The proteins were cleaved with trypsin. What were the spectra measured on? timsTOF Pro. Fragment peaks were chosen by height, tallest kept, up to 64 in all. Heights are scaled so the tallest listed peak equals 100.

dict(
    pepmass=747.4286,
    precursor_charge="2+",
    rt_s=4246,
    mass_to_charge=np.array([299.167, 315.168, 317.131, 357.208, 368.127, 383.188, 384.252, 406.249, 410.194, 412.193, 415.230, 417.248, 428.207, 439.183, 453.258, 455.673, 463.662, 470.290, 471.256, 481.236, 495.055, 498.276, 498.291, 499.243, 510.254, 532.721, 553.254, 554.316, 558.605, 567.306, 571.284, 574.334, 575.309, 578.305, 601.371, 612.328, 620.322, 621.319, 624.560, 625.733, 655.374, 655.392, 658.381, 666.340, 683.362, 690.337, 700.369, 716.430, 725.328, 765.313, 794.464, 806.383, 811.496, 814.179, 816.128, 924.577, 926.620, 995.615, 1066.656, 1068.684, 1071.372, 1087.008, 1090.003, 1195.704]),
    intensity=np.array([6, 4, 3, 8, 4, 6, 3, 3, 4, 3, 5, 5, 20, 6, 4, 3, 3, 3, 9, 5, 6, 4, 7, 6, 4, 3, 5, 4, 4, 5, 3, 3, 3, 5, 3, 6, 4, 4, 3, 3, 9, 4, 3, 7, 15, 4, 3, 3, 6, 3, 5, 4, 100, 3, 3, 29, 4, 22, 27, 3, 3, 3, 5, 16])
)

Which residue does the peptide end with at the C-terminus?
Residue: arginine (R).

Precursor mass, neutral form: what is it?
From (m/z − 1.00728) × 2 we get 1492.843 Da.

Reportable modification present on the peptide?
None to report.

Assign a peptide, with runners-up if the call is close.
#1 GQLEAALPLLALER (confidence 99%)

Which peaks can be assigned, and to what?
b3	299.17
y7(2+)	406.25
b4-H2O	410.19
y3	417.25
b4	428.21
y4-NH3	471.26
b5-H2O	481.24
b5	499.24
b6-NH3	553.25
y5	601.37
a7	655.37
b7-NH3	666.34
b7	683.36
y7-NH3	794.46
y7	811.50
y8	924.58
y9	995.62
y10	1066.66
y11	1195.70

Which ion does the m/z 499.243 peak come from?
Peak at m/z 499.243, assigned b5: the first 5 residues (GQLEA), charge 1+.

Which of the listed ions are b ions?
b3, b4, b5 and b7.

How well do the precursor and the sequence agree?
Theoretical m/z 747.4379; mass error -12.5 ppm.

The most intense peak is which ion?
The ion at m/z 811.496 is y7, corresponding to the last 7 residues (PLLALER), charge 1+.